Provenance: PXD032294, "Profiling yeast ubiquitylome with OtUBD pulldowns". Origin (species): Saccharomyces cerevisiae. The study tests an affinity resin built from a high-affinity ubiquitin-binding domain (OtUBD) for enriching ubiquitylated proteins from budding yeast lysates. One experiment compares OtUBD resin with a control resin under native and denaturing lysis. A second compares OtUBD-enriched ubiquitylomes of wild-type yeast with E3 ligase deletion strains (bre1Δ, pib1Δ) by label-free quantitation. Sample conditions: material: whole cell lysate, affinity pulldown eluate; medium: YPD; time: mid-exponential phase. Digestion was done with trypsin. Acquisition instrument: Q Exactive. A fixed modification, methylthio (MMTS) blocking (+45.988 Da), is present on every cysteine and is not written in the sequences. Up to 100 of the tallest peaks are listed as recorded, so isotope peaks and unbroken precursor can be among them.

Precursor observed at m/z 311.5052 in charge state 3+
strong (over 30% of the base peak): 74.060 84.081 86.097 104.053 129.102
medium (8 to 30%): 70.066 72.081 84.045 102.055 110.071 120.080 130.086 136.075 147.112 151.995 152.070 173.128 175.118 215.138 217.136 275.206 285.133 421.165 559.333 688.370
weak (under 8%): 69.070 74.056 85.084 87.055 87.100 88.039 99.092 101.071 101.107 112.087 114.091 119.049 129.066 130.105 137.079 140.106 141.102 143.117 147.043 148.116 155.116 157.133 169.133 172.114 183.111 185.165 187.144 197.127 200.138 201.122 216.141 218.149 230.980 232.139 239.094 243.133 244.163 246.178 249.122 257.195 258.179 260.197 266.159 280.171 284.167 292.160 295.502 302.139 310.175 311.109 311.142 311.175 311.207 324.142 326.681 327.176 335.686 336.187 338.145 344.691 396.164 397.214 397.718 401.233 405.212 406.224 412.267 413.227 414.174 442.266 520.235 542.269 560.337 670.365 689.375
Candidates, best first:
1. MLEFHKK: near certain
Mods: none
Molecular formula: C43H69N11O10S
Share of listed intensity explained: 69%
Cleavages seen: 6 of 6
Source protein: Translation initiation factor eIF2B subunit epsilon (GCD6, P32501)
Taxon: Saccharomyces cerevisiae
Neutral mass: 931.494 Da
Labelled peaks: y1 2+ 74.060; imm(E-H2O) 84.045; imm(K-NH3) 84.081; imm(K-NH3) 13C 85.084; imm(L/I) 86.097; imm(L/I) 13C 87.100; imm(K) 101.107; imm(E) 102.055; imm(M) 104.053; imm(H) 110.071; imm(F) 120.080; y1-H2O 129.102; y1-NH3 130.086; y1-H2O 13C 130.105; y1 147.112; y1 13C 148.116; internal LE-CO 215.138; internal LE-CO 13C 216.141; a2 217.136; internal LE 243.133; y2-H2O 257.195; y2-NH3 258.179; internal HK 266.159; y2 275.206; y4 2+ 280.171; internal FH 285.133; y5-H2O 2+ 335.686; y5-H2O 2+ 13C 336.187; y5 2+ 344.691; internal EFH-H2O 396.164; y6 2+ 401.233; y3 412.267; internal FHK 413.227; internal EFH 414.174; internal EFHK 542.269; y4 559.333; y4 13C 560.337; y5-H2O 670.365; y5 688.370; y5 13C 689.375